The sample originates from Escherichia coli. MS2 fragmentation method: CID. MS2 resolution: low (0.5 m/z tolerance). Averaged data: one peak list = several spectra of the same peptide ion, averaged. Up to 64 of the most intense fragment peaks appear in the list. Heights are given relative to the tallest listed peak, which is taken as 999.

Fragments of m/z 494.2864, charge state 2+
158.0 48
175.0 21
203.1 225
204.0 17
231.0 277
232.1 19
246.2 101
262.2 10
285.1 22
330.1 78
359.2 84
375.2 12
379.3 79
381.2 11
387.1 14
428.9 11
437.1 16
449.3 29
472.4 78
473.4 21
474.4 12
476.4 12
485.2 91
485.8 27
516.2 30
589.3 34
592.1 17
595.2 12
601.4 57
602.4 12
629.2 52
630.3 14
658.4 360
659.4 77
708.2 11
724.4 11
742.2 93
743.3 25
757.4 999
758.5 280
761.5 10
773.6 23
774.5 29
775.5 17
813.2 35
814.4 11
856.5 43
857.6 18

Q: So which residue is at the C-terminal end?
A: R, that is, arginine.

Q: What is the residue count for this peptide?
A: It contains 9 residues.

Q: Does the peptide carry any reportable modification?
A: The answer is no.

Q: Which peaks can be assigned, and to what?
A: 175.0 y1, 246.2 y2, 359.2 y3, 472.4 y4, 601.4 y5, 658.4 y6, 757.4 y7, 379.3 y7(2+), 856.5 y8, 231.0 b2, 330.1 b3, 516.2 b5, 629.2 b6, 742.2 b7, 158.0 y1-NH3, 203.1 a2, 485.2 precursor-H2O(2+), 473.4 y4 iso1, 602.4 y5 iso1, 630.3 b6 iso1, 659.4 y6 iso1, 743.3 b7 iso1, 758.5 y7 iso1, 857.6 y8 iso1

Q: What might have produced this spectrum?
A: MVVGELLAR, very high

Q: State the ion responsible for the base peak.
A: The peak at m/z 757.4 belongs to y7, i.e. the last 7 residues (VGELLAR), charge 1+.

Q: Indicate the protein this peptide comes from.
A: 3-ketoacyl-CoA thiolase FadI (fadI, P76503), residues 43 to 51.

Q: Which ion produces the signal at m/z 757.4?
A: The peak at m/z 757.4 is the ion y7, which here means the last 7 residues (VGELLAR), charge 1+.

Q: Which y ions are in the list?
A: y1, y2, y3, y4, y5, y6, y7 and y8.